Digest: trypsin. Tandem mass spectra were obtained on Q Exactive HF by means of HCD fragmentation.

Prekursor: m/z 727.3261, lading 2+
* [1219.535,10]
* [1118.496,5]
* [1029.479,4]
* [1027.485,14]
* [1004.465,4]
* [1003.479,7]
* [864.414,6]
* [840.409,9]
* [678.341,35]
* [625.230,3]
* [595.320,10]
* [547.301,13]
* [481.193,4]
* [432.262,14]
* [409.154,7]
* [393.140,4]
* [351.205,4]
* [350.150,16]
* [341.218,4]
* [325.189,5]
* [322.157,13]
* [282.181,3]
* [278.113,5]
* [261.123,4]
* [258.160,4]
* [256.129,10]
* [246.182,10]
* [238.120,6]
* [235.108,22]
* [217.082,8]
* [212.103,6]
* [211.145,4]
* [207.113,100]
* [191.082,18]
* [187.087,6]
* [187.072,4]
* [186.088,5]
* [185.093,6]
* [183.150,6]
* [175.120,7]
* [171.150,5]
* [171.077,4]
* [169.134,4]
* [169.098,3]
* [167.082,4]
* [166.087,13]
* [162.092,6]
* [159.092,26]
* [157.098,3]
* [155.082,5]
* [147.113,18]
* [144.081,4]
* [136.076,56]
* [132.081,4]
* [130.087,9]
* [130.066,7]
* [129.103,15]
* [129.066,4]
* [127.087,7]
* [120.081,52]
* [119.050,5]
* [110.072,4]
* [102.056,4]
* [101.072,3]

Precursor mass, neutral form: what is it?
Evaluating 2 × (m/z − 1.00728) gives 1452.638 Da.

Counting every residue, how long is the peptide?
The peptide has 11 residues.

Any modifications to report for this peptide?
The answer is no.

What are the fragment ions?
{"y1 +K": 147.113, "y2 +V": 246.182, "y3 +W": 432.262, "y4 +Y": 595.320, "y6 +NM": 840.409, "y7 +Y": 1003.479, "y8 +D": 1118.496, "b2 +SF": 235.108, "y1-H2O": 129.103, "y1-NH3": 130.087, "a2": 207.113, "int(TD)": 217.082, "int(YN)": 278.113, "int(YW-CO)": 322.157, "int(YW)": 350.150, "int(DYN)": 393.140, "int(YNM)": 409.154, "int(MYW)": 481.193, "imm. F": 120.081, "imm. Y": 136.076, "imm. W": 159.092}

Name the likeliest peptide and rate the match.
SFTDYNMYWVK - confident, 99%

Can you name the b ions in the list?
b2.